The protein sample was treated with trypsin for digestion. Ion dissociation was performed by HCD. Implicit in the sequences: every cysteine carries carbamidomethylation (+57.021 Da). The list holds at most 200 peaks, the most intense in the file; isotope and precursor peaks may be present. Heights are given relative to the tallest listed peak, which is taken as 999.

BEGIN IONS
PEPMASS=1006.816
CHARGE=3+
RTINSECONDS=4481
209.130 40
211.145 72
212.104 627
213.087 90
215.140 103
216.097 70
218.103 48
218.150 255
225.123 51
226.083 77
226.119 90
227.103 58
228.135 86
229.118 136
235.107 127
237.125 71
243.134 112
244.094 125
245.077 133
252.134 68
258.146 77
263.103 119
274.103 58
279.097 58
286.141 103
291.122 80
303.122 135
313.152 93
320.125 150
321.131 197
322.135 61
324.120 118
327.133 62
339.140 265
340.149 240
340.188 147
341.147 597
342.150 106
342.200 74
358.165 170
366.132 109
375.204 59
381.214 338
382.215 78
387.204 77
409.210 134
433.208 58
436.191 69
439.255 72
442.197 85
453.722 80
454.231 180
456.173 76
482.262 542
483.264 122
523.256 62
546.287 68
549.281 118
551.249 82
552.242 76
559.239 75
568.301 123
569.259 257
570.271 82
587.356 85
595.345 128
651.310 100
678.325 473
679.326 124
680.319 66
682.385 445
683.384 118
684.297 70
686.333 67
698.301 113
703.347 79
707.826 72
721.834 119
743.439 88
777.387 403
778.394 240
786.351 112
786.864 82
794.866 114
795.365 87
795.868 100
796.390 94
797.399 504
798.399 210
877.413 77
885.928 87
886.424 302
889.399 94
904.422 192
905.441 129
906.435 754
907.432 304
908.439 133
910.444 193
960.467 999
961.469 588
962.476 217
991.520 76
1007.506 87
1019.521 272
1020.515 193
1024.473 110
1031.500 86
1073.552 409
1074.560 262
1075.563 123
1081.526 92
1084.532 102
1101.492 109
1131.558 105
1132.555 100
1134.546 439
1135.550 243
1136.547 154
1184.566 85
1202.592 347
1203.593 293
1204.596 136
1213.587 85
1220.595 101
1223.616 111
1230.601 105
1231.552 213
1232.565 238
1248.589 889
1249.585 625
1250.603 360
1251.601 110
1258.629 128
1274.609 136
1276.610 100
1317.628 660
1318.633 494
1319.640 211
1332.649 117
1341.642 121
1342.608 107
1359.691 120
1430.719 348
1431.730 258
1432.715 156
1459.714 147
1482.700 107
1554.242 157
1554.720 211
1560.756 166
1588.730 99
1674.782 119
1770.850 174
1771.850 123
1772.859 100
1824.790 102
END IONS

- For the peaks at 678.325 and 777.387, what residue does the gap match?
  For a gap of 99.062, the match is valine (V), with residue mass 99.068.

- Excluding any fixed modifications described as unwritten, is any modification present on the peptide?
  None to report.

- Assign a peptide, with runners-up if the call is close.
  NSHPIEVEIDNPNELDEIYDSITYAK
Assignment confidence: high
Alternative assignments: -

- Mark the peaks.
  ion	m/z
y8	960.467
b11	1248.589
b8	906.435
y11	1317.628
int NP	212.104
b11 iso1	1249.585
int PNE	341.147
y8 iso1	961.469
y4	482.262
y7	797.399
y11 iso1	1318.633
b6	678.325
y6	682.385
b10	1134.546
y9	1073.552
b7	777.387
y12	1430.719
y10	1202.592
y3	381.214
b8 iso1	907.432
y10 iso1	1203.593
b9	1019.521
b3	339.140
y9 iso1	1074.560
y12 iso1	1431.730
int PNELD	569.259
y2	218.150
b10 iso1	1135.550
b7 iso1	778.394
int EVE-18	340.149
b11-17 iso1	1232.565
y8 iso2	962.476
b11-17	1231.552
y11 iso2	1319.640
y7 iso1	798.399
b3-18	321.131
int PNEL	454.231
y15	1770.850
int EVE	358.165
b10 iso2	1136.547
int PIE	340.188
y10 iso2	1204.596
int EV	229.118
int DE	245.077
b8 iso2	908.439
y5	595.345
int YA	235.107
int NE	244.094
b6 iso1	679.326
y15 iso1	1771.850
int PIEVE	568.301
y9 iso2	1075.563
y4 iso1	483.264
b13-17^2	721.834
y6 iso1	683.384
b5	549.281
b14^2	794.866
int PNELDE	698.301
int IE	243.134
b14-17^2	786.351
int YDS	366.132
int PNE iso1	342.150
int IT	215.140
a11	1220.595
y15 iso2	1772.859
b14^2 iso2	795.868
b14	1588.730
b8-17	889.399
b14^2 iso1	795.365
y15^2	885.928
b8^2	453.722
y3 iso1	382.215
int NE-18	226.083
y15-17^2	877.413
a9	991.520
int PI	211.145
int PIEV	439.255
int NE-28	216.097
b4	436.191
int DNP	327.133
b3-18 iso1	322.135
int YD	279.097
int IE-18	225.123

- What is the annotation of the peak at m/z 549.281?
  The identity of the m/z 549.281 peak is b5: the first 5 residues (NSHPI), charge 1+.

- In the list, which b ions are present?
  b3, b4, b5, b6, b7, b8, b9, b10, b11 and b14.